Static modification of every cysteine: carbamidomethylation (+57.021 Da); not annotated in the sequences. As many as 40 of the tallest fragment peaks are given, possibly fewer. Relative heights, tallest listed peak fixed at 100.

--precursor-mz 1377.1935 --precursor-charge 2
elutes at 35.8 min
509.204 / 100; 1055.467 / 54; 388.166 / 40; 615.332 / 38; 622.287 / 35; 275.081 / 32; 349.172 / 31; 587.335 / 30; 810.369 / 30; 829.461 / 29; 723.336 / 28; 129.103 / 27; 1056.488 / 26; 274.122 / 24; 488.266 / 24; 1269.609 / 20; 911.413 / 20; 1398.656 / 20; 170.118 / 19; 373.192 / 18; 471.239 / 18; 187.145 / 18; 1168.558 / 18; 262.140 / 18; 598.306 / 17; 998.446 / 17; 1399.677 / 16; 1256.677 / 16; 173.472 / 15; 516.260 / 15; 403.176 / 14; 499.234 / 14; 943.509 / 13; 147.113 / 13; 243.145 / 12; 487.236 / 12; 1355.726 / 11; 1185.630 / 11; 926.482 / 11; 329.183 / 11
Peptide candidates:
  KNCLVK(hib)NLEAVETLGSTSTICSDK (prob. 90%)
Modified residues: hydroxyisobutyrylation on K6
Formula: C114H197N31O43S2
Error: +3.7 ppm
Backbone bonds with an ion: 21 of 23
Precursor neutral mass: 2752.372 Da
Assigned peaks:
509.204 / 100 (y4); 1055.467 / 54 (y10); 388.166 / 40 (int(NCL)); 615.332 / 38 (b5); 622.287 / 35 (y5); 275.081 / 32 (int(NC)); 349.172 / 31 (y3); 587.335 / 30 (a5); 810.369 / 30 (y7); 829.461 / 29 (b6); 723.336 / 28 (y6); 129.103 / 27 (y1-18); 1056.488 / 26 (unknown); 274.122 / 24 (int(CL)); 488.266 / 24 (a4); 1269.609 / 20 (y12); 911.413 / 20 (y8); 1398.656 / 20 (y13); 170.118 / 19 (unknown); 373.192 / 18 (int(CLV)); 471.239 / 18 (unknown); 187.145 / 18 (unknown); 1168.558 / 18 (y11); 262.140 / 18 (y2); 598.306 / 17 (b5-17); 998.446 / 17 (y9); 1399.677 / 16 (unknown); 1256.677 / 16 (b10); 173.472 / 15 (unknown); 516.260 / 15 (b4); 403.176 / 14 (b3); 499.234 / 14 (b4-17); 943.509 / 13 (b7); 147.113 / 13 (y1); 243.145 / 12 (b2); 487.236 / 12 (int(NCLV)); 1355.726 / 11 (b11); 1185.630 / 11 (b9); 926.482 / 11 (b7-17); 329.183 / 11 (int(K(hib)N))

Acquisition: This sample is of Mus musculus origin. The protease here was trypsin. Measured on Q Exactive Plus (HCD).